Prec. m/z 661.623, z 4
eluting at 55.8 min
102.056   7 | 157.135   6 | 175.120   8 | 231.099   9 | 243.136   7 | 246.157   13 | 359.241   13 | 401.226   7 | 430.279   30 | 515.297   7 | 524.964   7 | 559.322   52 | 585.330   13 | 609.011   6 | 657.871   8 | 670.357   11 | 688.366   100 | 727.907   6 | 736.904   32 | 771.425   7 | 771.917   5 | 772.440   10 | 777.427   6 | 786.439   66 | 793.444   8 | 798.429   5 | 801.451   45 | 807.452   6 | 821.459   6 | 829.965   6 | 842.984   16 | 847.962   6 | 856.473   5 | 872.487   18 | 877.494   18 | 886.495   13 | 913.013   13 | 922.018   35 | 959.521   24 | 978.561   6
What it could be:
1) TELTKKDAEKAVSAVLSAIEEALAR 0.99
Formula: C114H199N31O40 | Theoretical neutral mass: 2642.4491 Da | Matched intensity: 85% | Cleavages seen: 13 of 24 | Order taken from the database: T1-E2, L3-V12, S13-A14
Peak identities:
- imm(E), 102.056
- y1, 175.120
- b2, 231.099
- EL internal, 243.136
- y2, 246.157
- y3, 359.241
- y7 2+, 401.226
- y4, 430.279
- y5, 559.322
- b12 2+, 657.871
- y6-H2O, 670.357
- y6, 688.366
- b14-H2O 2+, 727.907
- b14 2+, 736.904
- b15-H2O 2+, 777.427
- b15 2+, 786.439
- y7, 801.451
- b16 2+, 842.984
- y8, 872.487
- b17-H2O 2+, 877.494
- b17 2+, 886.495
- b18-H2O 2+, 913.013
- b18 2+, 922.018
- y9, 959.521
- b19 2+, 978.561

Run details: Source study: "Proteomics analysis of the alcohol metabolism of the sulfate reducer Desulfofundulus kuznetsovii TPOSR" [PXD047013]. Material from Desulfofundulus sp. TPOSR was analysed. Sample conditions: strain: TPOSR (DSM 110707); genome: GCF_011393055.1; material: cells; treatment: lactate (20 mM) as electron donor; time: mid-exponential phase. The proteins were cleaved with trypsin. Fragment spectra were generated by HCD and measured on Orbitrap Exploris 480.